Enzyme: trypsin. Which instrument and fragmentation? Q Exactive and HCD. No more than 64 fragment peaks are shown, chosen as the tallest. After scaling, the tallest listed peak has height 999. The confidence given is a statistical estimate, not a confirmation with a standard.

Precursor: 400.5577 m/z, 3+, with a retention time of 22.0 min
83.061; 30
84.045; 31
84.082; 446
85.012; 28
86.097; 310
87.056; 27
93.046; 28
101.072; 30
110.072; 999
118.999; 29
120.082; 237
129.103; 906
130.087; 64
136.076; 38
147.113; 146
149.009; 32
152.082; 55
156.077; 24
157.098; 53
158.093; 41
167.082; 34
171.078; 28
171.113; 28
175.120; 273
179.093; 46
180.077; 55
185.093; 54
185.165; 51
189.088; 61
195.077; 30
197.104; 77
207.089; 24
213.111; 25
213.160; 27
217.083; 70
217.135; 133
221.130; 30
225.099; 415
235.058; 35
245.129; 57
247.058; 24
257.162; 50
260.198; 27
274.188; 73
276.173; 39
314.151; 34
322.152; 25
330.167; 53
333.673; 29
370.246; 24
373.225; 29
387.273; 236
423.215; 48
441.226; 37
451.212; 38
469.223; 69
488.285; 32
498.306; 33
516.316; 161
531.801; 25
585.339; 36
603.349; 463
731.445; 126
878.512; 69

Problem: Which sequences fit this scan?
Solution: {"HSPFKSELVR": "very high"}

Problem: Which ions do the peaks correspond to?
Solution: 84.05 Imm-E-H2O; 84.08 Imm-K-NH3; 86.10 Imm-L/I; 110.07 Imm-H; 120.08 Imm-F; 157.10 internal SP-CO; 158.09 y1-NH3; 167.08 internal SP-H2O; 175.12 y1; 185.09 internal SP; 185.17 internal LV-CO; 189.09 internal SE-CO; 197.10 a2; 207.09 b2-H2O; 213.16 internal LV; 217.08 internal SE; 217.14 internal PF-CO; 225.10 b2; 245.13 internal PF; 257.16 y2-NH3; 274.19 y2; 276.17 internal FK; 322.15 b3; 330.17 internal SEL; 333.67 b6-H2O(2+); 370.25 y3-NH3; 373.23 internal PFK; 387.27 y3; 441.23 a4; 451.21 b4-H2O; 469.22 b4; 488.29 y8(2+); 498.31 y4-H2O; 516.32 y4; 531.80 y9(2+); 585.34 y5-H2O; 603.35 y5; 731.45 y6; 878.51 y7